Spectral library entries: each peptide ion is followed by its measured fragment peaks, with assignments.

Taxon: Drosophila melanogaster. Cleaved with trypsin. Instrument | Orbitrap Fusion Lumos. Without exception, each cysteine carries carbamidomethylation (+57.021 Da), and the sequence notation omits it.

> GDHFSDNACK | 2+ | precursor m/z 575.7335
• 110.070 : 13 [immonium H]
• 113.191 : 3
• 129.101 : 12 [y1-H2O]
• 130.085 : 5 [y1-NH3]
• 132.602 : 4
• 133.042 : 8 [immonium C(cam)]
• 147.112 : 11 [y1]
• 171.111 : 6
• 234.144 : 28
• 265.419 : 5
• 292.103 : 18 [b3-H2O]
• 307.143 : 24 [y2]
• 310.115 : 52 [b3]
• 330.897 : 6
• 406.194 : 17
• 416.233 : 8
• 430.191 : 8
• 457.183 : 16 [b4]
• 492.222 : 15 [y4]
• 534.789 : 12
• 536.719 : 1
• 544.258 : 7
• 549.786 : 10
• 558.278 : 23
• 567.738 : 3
• 607.253 : 9 [y5]
• 694.282 : 67 [y6]
• 773.303 : 11
• 841.351 : 81 [y7]
• 843.375 : 10
• 844.328 : 24 [b8]
• 978.413 : 100 [y8]
• 1004.359 : 9 [b9]
• 1071.429 : 29
• 1132.462 : 79
Reliability: 0.99

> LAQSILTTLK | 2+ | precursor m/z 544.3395
• 124.313 : 4
• 129.101 : 6 [y1-H2O]
• 157.133 : 22 [a2]
• 178.180 : 12
• 185.127 : 20 [b2]
• 313.191 : 9 [b3]
• 443.771 : 6 [y8-NH3²⁺]
• 462.291 : 15 [y4]
• 508.295 : 10
• 526.299 : 9
• 575.376 : 36 [y5]
• 641.360 : 10
• 658.374 : 14
• 688.466 : 15 [y6]
• 775.490 : 100 [y7]
• 811.419 : 13
• 885.537 : 85 [y8-H2O]
• 886.526 : 27 [y8-NH3]
• 903.546 : 52 [y8]
• 904.531 : 14
• 974.585 : 47 [y9]
Reliability: 0.99